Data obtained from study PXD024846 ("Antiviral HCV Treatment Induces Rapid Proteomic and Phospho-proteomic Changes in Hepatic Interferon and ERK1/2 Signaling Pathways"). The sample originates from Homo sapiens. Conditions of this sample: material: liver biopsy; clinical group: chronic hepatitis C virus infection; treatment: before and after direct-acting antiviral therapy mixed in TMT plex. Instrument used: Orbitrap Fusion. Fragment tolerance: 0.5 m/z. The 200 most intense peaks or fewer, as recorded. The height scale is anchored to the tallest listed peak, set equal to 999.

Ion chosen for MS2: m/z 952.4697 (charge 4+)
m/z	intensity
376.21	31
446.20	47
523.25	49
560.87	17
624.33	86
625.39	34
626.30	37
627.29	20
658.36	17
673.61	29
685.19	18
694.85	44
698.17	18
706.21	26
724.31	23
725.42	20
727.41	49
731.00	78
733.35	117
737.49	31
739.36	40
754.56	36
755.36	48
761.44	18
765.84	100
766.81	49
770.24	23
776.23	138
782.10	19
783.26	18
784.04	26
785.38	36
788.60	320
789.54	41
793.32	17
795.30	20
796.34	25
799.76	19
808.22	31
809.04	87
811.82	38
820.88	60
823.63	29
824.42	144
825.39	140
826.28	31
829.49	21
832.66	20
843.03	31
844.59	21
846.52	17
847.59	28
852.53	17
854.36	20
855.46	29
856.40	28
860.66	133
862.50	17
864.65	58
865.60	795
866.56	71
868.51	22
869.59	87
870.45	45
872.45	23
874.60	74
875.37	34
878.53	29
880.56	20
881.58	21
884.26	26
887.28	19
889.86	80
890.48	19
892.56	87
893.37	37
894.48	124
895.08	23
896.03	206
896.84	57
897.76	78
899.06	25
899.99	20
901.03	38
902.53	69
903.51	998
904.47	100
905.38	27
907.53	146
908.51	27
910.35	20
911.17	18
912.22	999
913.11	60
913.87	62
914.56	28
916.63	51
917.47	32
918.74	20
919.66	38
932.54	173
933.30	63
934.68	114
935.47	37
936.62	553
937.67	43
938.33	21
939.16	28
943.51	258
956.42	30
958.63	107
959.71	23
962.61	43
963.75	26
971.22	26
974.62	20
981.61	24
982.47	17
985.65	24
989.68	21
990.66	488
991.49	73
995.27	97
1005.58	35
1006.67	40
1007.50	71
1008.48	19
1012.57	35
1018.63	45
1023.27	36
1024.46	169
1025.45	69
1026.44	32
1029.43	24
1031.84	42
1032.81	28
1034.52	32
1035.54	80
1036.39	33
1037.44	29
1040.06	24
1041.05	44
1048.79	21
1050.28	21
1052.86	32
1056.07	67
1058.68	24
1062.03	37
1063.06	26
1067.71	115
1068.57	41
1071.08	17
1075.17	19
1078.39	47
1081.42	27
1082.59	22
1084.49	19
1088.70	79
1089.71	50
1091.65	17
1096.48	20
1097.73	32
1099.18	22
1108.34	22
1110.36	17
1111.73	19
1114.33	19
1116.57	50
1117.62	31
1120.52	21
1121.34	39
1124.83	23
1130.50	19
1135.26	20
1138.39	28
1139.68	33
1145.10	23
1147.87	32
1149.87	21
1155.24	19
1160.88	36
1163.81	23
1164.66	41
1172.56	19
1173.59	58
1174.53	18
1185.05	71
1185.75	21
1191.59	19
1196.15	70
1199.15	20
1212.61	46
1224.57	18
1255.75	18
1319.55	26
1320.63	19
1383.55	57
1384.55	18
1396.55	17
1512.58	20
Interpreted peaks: y1 = 376.21, y2 = 523.25, y3 = 624.33, y4 = 737.49, y5 = 824.42, y7 = 1024.46, y15(2+) = 990.66, y22(3+) = 934.68, b2 = 446.20, b12(2+) = 788.60, b18(3+) = 765.84, b19(3+) = 809.04, b24(3+) = 995.27, y17-98(2+) = 1067.71, b14-98(2+) = 865.60, b18-98(3+) = 733.35, b22-98(3+) = 896.03, b6 or y13(2+) = 892.56, y3 isotope = 625.39, y7 isotope = 1025.45
Rank 1: [TMT6plex]-TDSLFVLPSRDDAT[Phospho]PVRDEPM[Oxidation]DAESITFK[TMT6plex]
Estimated confidence: 98%
Elemental formula: C157[13C]8H263N38[15N]2O58PS
Error: -0.8 ppm
Intensity explained: 25%
Bonds covered: 12 of 28
Protein: E3 ubiquitin-protein ligase RBBP6 (RBBP6, Q7Z6E9)
Residues: 971-999
Species: Homo sapiens
Measured neutral mass: 3805.850 Da
Order taken from the database: T1-D2, S3-L7, P8-D12, A13-T14, P15-D18, P20-D22, A23-E24